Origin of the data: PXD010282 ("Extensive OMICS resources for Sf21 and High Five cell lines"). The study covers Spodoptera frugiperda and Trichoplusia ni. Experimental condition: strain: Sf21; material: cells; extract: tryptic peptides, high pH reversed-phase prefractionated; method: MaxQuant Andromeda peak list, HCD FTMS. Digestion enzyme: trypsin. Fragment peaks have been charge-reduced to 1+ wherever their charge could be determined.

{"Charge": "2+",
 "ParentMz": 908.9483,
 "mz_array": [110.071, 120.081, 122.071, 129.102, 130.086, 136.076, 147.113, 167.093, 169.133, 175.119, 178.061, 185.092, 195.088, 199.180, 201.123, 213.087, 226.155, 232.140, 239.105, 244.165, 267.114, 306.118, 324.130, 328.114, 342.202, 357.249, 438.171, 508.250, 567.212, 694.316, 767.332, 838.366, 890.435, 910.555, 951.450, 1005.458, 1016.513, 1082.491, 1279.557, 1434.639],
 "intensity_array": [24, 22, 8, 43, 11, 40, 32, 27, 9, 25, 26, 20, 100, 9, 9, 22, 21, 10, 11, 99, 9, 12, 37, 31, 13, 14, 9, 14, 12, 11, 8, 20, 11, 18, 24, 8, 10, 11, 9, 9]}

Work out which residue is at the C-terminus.
Lysine [K].

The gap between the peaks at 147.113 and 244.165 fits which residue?
The separation is 97.052, consistent with proline (P) at residue mass 97.053.

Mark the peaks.
| m/z | ion |
|---|---|
| 110.071 | imm. H |
| 129.102 | y1-H2O |
| 130.086 | y1-NH3 |
| 136.076 | imm. Y |
| 147.113 | y1 |
| 167.093 | a2 |
| 195.088 | b2 |
| 201.123 | internal SL |
| 226.155 | y2-H2O |
| 244.165 | y2 |
| 306.118 | b3-H2O |
| 324.130 | b3 |
| 357.249 | y3 |
| 438.171 | b4 |
| 567.212 | b5 |
| 767.332 | b7 |
| 838.366 | b8 |
| 951.450 | b9 |
| 1082.491 | b10 |

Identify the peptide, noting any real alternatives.
1. GHENESLALMQSYLPK 0.99

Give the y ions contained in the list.
y1, y2 and y3.

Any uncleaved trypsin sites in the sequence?
None were missed.